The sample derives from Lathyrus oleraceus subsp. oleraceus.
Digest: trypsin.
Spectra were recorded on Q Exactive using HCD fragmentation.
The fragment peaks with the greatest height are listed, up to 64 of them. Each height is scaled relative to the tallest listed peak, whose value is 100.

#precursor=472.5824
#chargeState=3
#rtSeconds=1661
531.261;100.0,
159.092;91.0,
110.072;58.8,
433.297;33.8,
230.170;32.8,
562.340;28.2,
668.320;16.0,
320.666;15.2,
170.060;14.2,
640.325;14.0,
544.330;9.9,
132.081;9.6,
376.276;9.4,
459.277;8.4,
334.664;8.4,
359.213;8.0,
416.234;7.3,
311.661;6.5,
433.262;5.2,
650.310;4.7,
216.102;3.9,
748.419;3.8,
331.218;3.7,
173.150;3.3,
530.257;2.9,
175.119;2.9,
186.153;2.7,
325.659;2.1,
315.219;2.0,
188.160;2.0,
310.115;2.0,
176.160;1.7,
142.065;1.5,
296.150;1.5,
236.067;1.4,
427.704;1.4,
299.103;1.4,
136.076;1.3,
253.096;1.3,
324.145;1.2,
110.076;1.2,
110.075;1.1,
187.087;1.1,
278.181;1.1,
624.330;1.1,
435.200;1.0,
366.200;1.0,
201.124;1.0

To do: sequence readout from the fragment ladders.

The precursor ion (m/z 472.5824, charge 3+) has a neutral mass of 1414.725 Da.

y ions in order from the C-terminus, measured from water plus a proton (19.018):
y1 376.276: +357.258 = K(+229.16)
y2 433.297: +57.021 = G
y3 562.340: +129.043 = E
y4 748.419: +186.079 = W
MH+ minus the last y ion: 667.31 = unidentified residues

b ions: N-terminus first, starting mass one proton (1.007):
b1 359.213: +358.206 = E with the terminal +229.16
b2 416.234: +57.021 = G
b3 531.261: +115.027 = D
b4 668.320: +137.059 = H

The peptide comes out as (+229.16)-EGDHWEGK(+229.16), calculated mass 1414.725 Da.

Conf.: secure
Explained peaks:
  110.07 H immonium
  159.09 W immonium
  230.17 cleaved tag
  296.15 int HW-CO
  310.12 int GDH
  324.15 int HW
  325.66 b(4)-H2O++
  331.22 a(1)
  334.66 b(4)++
  359.21 b(1)
  366.20 y(4)-NH3++
  376.28 y(1)
  416.23 b(2)
  427.70 b(5)++
  433.30 y(2)
  531.26 b(3)
  544.33 y(3)-H2O
  562.34 y(3)
  640.33 a(4)
  650.31 b(4)-H2O
  668.32 b(4)
  748.42 y(4)